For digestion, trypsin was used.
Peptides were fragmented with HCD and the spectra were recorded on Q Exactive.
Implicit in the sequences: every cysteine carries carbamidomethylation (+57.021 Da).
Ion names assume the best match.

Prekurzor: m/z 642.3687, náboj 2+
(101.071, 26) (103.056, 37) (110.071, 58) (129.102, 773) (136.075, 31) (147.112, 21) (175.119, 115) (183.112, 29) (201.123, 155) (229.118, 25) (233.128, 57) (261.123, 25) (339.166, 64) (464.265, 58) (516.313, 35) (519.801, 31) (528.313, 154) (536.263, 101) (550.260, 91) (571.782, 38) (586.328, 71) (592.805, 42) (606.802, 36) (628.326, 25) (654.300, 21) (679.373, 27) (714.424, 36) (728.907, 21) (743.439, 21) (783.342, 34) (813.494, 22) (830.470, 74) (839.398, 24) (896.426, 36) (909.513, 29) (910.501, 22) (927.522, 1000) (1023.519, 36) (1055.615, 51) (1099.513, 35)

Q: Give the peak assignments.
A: y1 = 175.119, a2 = 201.123, b2 = 229.118, y8^2 = 464.265, y4 = 516.313, y9-NH3^2 = 519.801, y9^2 = 528.313, y6 = 743.439, y7 = 830.470, y8-H2O = 909.513, y8-NH3 = 910.501, y8 = 927.522, y9 = 1055.615

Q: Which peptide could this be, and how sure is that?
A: DIKPSNILLDR - 0.99

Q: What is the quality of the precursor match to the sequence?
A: Against the calculated m/z of 642.3695, the error is -1.3 ppm.

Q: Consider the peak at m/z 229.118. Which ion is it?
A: m/z 229.118, ion b2, the first 2 residues (DI), charge 1+.

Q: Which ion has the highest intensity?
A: The peak at m/z 927.522 comes from y8, that is, the last 8 residues (PSNILLDR), charge 1+.

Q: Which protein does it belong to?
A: Dual specificity mitogen-activated protein kinase kinase 4 (MAP2K4, P45985), residues 229 to 239.